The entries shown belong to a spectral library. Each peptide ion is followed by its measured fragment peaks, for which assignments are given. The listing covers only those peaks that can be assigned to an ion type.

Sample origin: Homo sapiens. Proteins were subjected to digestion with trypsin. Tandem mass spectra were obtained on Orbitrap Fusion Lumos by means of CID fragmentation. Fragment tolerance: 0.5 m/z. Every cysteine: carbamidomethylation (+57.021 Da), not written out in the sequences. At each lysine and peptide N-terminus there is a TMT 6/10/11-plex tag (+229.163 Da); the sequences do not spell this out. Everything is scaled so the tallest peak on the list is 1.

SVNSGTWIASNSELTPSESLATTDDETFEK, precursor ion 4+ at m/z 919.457
- 376.3 | 0.20 y1,
- 505.4 | 0.40 y2,
- 538.0 | 0.17 b8^2,
- 573.6 | 0.24 b9^2,
- 652.5 | 0.27 y3,
- 717.7 | 0.36 b12^2,
- 753.5 | 0.16 y4,
- 775.5 | 0.14 b6,
- 880.2 | 0.20 b15-H2O^2,
- 889.4 | 1.00 b15^2,
- 950.2 | 0.80 y15^2,
- 961.5 | 0.16 b7,
- 997.5 | 0.10 y6,
- 1000.8 | 0.66 y16^2,
- 1057.5 | 0.42 y17^2,
- 1074.6 | 0.24 b8,
- 1075.7 | 0.15 b8 13C,
- 1112.7 | 0.16 y7,
- 1145.7 | 0.25 b9 or b20^2,
- 1165.4 | 0.17 y19^2,
- 1222.6 | 0.11 y20^2 or b22-H2O^2,
- 1265.9 | 0.11 y21^2
Posterior probability: 0.99